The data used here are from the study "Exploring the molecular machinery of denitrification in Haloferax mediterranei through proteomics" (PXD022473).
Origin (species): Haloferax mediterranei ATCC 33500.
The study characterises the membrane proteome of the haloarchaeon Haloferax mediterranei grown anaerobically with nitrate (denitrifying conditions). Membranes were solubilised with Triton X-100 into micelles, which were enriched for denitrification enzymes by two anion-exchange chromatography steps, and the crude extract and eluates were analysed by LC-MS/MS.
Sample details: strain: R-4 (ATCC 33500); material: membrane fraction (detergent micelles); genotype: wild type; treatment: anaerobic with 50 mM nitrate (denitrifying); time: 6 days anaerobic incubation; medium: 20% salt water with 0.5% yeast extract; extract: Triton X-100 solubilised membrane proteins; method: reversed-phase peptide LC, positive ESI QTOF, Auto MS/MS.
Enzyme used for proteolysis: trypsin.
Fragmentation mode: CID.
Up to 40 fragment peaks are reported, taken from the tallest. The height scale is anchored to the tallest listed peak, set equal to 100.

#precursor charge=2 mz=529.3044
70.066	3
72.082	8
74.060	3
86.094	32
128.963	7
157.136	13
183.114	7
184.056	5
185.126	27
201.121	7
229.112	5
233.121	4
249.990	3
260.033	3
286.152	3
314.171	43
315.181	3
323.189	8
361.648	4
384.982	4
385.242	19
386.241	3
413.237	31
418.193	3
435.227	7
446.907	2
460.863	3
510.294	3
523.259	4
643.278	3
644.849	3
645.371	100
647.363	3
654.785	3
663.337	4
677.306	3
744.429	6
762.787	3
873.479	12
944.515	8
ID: IAEVPIPYR - firm
Modified residues: none
Precursor error: -2.4 ppm
Bonds covered: 6 of 8
From protein: Glycosyl transferase family 2 (wcaA, I3R569)
Location: 188-196
Precursor neutral mass: 1056.594 Da
Stretches of unproven order: P7-R9
Ions assigned:
435.227	y(3)
645.371	y(5)
323.189	y(5)(2+)
744.429	y(6)
873.479	y(7)
944.515	y(8)
185.126	b(2)
314.171	b(3)
413.237	b(4)
510.294	b(5)
157.136	a(2)
385.242	a(4)
70.066	P immonium
72.082	V immonium
86.094	L/I immonium